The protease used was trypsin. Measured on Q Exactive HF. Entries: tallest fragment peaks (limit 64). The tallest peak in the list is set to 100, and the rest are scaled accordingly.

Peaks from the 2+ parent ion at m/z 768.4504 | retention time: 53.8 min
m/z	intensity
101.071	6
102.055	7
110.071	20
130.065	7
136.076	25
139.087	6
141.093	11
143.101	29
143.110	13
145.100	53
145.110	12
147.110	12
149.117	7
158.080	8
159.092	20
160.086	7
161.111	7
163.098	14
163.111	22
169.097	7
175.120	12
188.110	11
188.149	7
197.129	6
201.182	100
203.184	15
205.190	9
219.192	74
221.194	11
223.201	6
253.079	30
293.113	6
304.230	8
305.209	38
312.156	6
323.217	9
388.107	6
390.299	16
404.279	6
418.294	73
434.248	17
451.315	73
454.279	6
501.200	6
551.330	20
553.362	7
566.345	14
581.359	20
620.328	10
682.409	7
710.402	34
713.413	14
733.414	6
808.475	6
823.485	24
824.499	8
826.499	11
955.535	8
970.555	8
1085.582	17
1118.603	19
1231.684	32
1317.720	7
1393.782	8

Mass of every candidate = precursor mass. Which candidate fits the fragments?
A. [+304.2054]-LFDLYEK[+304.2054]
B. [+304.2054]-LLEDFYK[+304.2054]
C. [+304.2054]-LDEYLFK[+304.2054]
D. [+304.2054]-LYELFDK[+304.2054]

Answer: D ([+304.2054]-LYELFDK[+304.2054]). How many b and y ions does each candidate match? 4 for A, 4 for B, 4 for C and 12 for D.

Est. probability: 99%
Explained peaks:
y1 451.315
b1 418.294
b3 710.402
immonium Y 136.076
b4 823.485
b2 581.359
y6 1118.603
b6 1085.582
a1 390.299
y2 566.345
y3 713.413
y4 826.499
b5 970.555
y5 955.535
a2 553.362
a3 682.409
immonium E 102.055